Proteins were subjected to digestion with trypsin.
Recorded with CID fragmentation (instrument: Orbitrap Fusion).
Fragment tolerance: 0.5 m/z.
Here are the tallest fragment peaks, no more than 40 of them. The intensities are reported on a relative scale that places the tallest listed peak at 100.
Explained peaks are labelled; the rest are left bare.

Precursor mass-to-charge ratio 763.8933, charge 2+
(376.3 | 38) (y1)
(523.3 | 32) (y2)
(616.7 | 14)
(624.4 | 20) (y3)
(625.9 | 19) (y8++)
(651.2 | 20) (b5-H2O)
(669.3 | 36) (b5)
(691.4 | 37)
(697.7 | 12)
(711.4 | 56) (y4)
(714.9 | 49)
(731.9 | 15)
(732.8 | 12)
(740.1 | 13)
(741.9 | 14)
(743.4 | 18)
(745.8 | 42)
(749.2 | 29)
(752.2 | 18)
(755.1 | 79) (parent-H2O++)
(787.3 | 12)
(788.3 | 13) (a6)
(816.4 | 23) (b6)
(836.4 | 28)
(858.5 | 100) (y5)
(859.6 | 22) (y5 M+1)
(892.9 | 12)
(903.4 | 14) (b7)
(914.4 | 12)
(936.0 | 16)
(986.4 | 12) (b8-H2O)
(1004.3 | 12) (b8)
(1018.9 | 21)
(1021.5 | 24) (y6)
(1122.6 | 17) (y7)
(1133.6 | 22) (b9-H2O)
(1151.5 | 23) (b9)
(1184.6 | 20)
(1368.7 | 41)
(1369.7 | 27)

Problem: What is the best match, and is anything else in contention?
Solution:
  FEQTYFSTFK[TMT6plex] - almost certain, 99%

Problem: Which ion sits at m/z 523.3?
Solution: At m/z 523.3: y2, corresponding to the last 2 residues (FK), charge 1+.